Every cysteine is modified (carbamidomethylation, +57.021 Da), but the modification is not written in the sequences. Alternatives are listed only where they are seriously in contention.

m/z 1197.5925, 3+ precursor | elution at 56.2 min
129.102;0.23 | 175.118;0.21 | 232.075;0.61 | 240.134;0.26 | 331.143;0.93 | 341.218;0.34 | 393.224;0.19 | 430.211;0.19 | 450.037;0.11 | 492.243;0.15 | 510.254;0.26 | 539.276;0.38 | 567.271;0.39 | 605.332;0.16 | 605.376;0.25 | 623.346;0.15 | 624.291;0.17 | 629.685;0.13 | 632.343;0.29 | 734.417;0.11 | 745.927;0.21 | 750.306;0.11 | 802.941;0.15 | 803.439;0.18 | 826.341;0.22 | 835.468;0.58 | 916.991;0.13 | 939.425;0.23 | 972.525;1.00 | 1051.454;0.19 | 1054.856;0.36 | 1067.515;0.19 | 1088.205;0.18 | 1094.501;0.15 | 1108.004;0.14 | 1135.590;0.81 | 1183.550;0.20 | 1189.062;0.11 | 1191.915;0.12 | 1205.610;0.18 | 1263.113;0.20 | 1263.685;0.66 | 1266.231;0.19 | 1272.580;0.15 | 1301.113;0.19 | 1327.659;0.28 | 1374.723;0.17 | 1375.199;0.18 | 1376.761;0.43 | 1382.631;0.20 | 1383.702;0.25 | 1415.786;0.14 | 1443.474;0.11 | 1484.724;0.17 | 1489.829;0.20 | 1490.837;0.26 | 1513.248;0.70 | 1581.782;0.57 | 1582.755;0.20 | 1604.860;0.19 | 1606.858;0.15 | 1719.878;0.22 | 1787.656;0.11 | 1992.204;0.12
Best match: ACVVHGSDLKDMTSEQLDDILKYHTEIVFAR [99%]
PTMs: only the fixed ones
Molecular formula: C156H248N42O51S2
Theoretical neutral mass: 3589.7545 Da
Precursor error: +0.3 ppm
Bonds covered: 21 of 30
Protein: Sodium/potassium-transporting ATPase subunit alpha-1 (ATP1A1, P05023)
Position in protein: 662-692
Order taken from the database: A1-C2, S7-D8, D11-Q16, I27-V28, F29-A30
Annotation:
y8	972.525
b3	331.143
y9	1135.590
y10	1263.685
b2	232.075
y7	835.468
y11	1376.761
b5	567.271
a5	539.276
y10²⁺	632.343
y12 iso1	1490.837
y5	605.376
b9	939.425
b8	826.341
y14	1719.878
y1	175.118
y12	1489.829
b19²⁺	1051.454
y13	1604.860
b23-H2O²⁺	1301.113
b4	430.211
y3	393.224
b10	1067.515
y13²⁺ iso1	803.439
b6	624.291
y23-NH3²⁺	1374.723
y13²⁺	802.941
y10-H2O²⁺	623.346
b20²⁺	1108.004
y15²⁺	916.991
parent-NH3³⁺	1191.915
y6	734.417

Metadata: The sample under study is from Homo sapiens. The sample: clinical group: histologically normal; time: fetal; material: testis; extract: basic reversed-phase peptide fractionation; method: basic reversed-phase fractionation, LTQ Orbitrap Elite; fraction: 22. Digestion was done with trypsin. Fragmentation was carried out by HCD.